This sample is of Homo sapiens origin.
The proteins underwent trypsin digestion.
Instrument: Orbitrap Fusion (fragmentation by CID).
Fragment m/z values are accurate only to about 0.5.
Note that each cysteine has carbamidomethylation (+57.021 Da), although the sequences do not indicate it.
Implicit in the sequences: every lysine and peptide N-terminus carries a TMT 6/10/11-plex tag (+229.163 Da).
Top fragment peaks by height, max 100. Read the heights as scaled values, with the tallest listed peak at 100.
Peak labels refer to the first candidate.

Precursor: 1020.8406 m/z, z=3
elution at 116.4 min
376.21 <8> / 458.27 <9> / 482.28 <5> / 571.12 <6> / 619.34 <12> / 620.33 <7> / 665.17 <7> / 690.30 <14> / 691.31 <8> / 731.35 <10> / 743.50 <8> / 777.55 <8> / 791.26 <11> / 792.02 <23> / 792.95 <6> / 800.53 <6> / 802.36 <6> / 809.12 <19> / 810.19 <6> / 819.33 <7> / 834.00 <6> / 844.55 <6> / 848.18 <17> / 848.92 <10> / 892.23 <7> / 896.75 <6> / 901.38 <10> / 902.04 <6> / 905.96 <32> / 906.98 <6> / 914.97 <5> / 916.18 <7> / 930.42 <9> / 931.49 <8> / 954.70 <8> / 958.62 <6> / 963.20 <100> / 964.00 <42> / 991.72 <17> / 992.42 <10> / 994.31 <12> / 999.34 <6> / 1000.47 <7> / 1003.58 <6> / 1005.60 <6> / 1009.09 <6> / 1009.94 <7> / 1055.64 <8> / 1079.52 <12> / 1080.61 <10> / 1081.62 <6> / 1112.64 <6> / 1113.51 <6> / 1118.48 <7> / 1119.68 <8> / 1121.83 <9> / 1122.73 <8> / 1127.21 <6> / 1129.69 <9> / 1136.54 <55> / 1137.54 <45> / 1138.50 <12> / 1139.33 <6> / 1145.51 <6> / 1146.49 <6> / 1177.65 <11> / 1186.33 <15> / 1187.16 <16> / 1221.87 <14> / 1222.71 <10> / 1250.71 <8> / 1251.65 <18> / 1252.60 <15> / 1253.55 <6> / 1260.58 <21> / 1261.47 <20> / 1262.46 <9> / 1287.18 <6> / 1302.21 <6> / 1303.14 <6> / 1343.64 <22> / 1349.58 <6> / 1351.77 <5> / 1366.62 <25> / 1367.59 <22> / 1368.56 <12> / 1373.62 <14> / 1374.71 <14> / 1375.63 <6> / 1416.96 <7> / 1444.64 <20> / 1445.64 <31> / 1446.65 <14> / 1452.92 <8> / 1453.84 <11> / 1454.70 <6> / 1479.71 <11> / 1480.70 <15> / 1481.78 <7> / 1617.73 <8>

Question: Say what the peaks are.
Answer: y1 (376.21), b2 (458.27), y4 (619.34), y5 (690.30), y5 13C (691.31), b4 (731.35), y21+++ (777.55), b13++ (791.26), y13++ (809.12), y6 (819.33), y14++ (844.55), b14++ (848.18), y15++ (901.38), b6 (930.42), y16++ (958.62), b16++ (963.20), b17++ (991.72), y17++ (994.31), y8 (1079.52), y8 13C (1080.61), y9-H2O (1118.48), y9 (1136.54), y9 13C (1137.54), b9 (1145.51), b9 13C (1146.49), b20++ (1186.33), b21++ (1221.87), y10 (1251.65), y10 13C (1252.60), b10 (1260.58), b10 13C (1261.47), y23++ (1302.21), y11-NH3 (1349.58), y11 (1366.62), y11 13C (1367.59), b11 (1373.62), b11 13C (1374.71), b12 (1444.64), y12 (1479.71)

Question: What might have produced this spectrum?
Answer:
#1 VELCAQGSADLAHLDDGPYEAGGEK: 99%

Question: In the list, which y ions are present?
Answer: y1, y4, y5, y6, y8, y9, y10, y11, y12, y13, y14, y15, y16, y17, y21 and y23.

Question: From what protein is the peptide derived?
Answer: Integrin alpha-7 (ITGA7, Q13683), residues 228 to 252.

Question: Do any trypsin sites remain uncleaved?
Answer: Count: 0.

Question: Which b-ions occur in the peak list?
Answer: b2, b4, b6, b9, b10, b11, b12, b13, b14, b16, b17, b20 and b21.